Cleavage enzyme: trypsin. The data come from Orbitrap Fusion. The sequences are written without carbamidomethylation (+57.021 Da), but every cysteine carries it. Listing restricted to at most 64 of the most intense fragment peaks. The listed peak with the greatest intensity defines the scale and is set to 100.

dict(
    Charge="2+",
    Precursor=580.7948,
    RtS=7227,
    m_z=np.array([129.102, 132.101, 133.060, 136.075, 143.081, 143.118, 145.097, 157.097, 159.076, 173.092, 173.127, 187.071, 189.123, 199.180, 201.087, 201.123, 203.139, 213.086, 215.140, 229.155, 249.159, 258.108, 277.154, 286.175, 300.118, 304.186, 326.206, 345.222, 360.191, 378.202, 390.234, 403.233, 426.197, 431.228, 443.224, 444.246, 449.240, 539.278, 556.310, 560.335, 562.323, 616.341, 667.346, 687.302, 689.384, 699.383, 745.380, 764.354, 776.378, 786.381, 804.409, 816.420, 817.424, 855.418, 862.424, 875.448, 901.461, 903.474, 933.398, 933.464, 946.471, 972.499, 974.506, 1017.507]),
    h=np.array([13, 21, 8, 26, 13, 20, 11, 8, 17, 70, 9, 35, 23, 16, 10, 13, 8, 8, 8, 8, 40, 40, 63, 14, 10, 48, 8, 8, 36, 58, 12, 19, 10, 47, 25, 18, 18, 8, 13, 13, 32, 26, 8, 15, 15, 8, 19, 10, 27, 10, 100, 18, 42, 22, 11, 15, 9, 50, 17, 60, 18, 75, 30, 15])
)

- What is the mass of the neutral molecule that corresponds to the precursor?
  A neutral mass of 1159.575 Da follows from (m/z − 1.00728) × 2.

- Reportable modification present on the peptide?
  No reportable modification.

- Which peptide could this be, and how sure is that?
  DAAVDEAVAATK (0.99)

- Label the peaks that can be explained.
  y8+ at 804.409; y9+ at 903.474; b3+ at 258.108; b2+ at 187.071; y10+ at 974.506; a2+ at 159.076; y7+ at 689.384; y1-H2O+ at 129.102; y6+ at 560.335; y4+ at 390.234

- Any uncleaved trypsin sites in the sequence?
  Zero missed sites.

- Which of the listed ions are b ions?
  b2 and b3.

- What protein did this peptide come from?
  Phosphate acetyltransferase (APY09_00590, A0A0V8RXV1), residues 408 to 419.

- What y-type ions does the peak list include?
  y4, y6, y7, y8, y9 and y10.